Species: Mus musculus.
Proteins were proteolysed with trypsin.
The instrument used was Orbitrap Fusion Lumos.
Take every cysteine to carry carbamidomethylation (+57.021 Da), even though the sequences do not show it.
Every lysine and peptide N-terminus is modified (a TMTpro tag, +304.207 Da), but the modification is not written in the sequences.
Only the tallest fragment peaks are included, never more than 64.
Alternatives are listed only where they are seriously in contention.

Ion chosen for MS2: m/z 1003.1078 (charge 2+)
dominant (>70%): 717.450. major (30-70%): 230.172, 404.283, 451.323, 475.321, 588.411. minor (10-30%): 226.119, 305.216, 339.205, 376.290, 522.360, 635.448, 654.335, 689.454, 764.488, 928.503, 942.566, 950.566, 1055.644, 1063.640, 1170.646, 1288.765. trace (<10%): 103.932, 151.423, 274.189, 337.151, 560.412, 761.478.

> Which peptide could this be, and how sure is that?
VALEPQLWELAK
ID confidence: 99%

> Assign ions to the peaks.
mz,ion
226.12,int PQ
305.22,intact tag
339.21,int PQL
376.29,a(1)
404.28,b(1)
451.32,y(1)
475.32,b(2)
522.36,y(2)
560.41,a(3)
588.41,b(3)
635.45,y(3)
689.45,a(4)
717.45,b(4)
764.49,y(4)
942.57,b(6)
950.57,y(5)
1055.64,b(7)
1063.64,y(6)
1288.77,y(8)

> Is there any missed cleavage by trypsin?
Missed cleavages: none.

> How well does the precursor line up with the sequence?
Since the calculated m/z is 1003.1025, the error works out to +5.3 ppm.